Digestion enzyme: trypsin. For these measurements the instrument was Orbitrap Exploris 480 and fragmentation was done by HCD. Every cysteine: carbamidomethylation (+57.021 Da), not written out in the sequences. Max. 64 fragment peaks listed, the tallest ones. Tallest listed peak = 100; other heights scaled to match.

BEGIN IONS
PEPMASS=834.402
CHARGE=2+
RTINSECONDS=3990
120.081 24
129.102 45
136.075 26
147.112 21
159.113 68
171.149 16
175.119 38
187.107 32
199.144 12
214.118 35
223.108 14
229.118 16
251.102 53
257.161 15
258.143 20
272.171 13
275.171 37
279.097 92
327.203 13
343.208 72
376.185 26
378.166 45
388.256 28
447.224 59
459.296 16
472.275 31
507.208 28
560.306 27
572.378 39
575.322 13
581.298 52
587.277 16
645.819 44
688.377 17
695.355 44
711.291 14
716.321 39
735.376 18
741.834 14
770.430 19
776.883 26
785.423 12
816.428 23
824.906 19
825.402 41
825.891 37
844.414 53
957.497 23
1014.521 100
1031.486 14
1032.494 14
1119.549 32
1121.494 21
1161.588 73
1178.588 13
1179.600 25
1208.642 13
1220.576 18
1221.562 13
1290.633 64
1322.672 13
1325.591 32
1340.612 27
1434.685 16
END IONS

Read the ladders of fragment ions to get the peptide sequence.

The precursor ion at m/z 834.402 carries charge 2+, so its neutral mass is 1666.789 Da.

Reading the y ions from the C-terminus, with water plus a proton (19.018) as the start:
y1 175.119: +156.101 = R
y2 272.171: +97.052 = P
y3 343.208: +71.037 = A
y5 587.277: +244.069 = a gap that could be D + E, or M(+15.99) + P
y6 716.321: +129.044 = E
y7 844.414: +128.093 = K
y8 957.497: +113.083 = L/I
y9 1014.521: +57.024 = G
y10 1161.588: +147.067 = F
y11 1290.633: +129.045 = E
Remainder from the last y ion to MH+: 377.16 = a stretch that the mass alone does not identify

For the b series, read from the N-terminus and start from a proton (1.007):
b2 279.097: +278.090 = a gap that could be D + Y, or F + M, or M + M(+15.99)
b3 378.166: +99.069 = V
b4 507.208: +129.042 = E
b6 711.291: +204.083 = a gap that could be F + G
b? 1325.591: +614.300 = a stretch that the mass alone does not identify
Beyond the last b ion, up to the whole peptide (MH+, less water): 324.20 = a stretch that the mass alone does not identify

What the steps support is [278.090]VEFGLKE[244.069]APR; they leave the rest open. I and L are not distinguished.

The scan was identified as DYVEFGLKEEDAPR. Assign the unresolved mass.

- DY: calculated 278.090, observed 278.090
- ED: calculated 244.070, observed 244.069
Total: 1666.784 Da calculated, 1666.789 Da from the precursor.

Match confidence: confident
Peak assignments: 120.081 -> Imm-F, 136.075 -> Imm-Y, 175.119 -> y1, 229.118 -> int. VE, 251.102 -> a2, 258.143 -> int. KE, 272.171 -> y2, 279.097 -> b2, 343.208 -> y3, 376.185 -> int. VEF, 378.166 -> b3, 447.224 -> int. EFGL, 507.208 -> b4, 581.298 -> y10 2+, 587.277 -> y5, 645.819 -> y11 2+, 695.355 -> y12 2+, 711.291 -> b6, 716.321 -> y6, 776.883 -> y13 2+, 825.891 -> parent-NH3 2+, 844.414 -> y7, 957.497 -> y8, 1014.521 -> y9, 1161.588 -> y10, 1290.633 -> y11, 1325.591 -> b11